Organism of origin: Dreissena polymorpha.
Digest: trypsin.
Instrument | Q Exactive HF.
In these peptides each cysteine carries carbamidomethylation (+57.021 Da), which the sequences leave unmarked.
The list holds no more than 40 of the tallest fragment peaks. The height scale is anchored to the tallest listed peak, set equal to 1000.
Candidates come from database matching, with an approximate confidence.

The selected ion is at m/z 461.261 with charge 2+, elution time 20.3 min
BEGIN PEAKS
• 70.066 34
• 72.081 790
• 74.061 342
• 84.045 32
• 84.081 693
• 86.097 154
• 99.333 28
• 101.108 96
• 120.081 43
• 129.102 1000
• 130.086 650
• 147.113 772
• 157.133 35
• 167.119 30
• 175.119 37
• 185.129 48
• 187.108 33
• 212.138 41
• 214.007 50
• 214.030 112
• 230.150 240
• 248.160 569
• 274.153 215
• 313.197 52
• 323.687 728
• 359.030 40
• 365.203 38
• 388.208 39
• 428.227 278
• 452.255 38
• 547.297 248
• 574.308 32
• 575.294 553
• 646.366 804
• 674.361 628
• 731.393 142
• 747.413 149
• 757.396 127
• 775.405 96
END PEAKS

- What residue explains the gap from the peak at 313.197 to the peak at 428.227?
  The difference is 115.030, which corresponds to aspartate (D), residue mass 115.027.

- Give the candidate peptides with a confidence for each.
  VGRDFVTK, 95%

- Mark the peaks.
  {"V immonium": 72.081, "T immonium": 74.061, "K-NH3 immonium": 84.081, "K immonium": 101.108, "F immonium": 120.081, "a2": 129.102, "y1-NH3": 130.086, "y1": 147.113, "y2-H2O": 230.150, "y2": 248.160, "b3": 313.197, "b7++": 388.208, "b4": 428.227, "p-H2O++": 452.255, "a5": 547.297, "b5": 575.294, "a6": 646.366, "b6": 674.361, "y6-H2O": 747.413, "b7-H2O": 757.396, "b7": 775.405}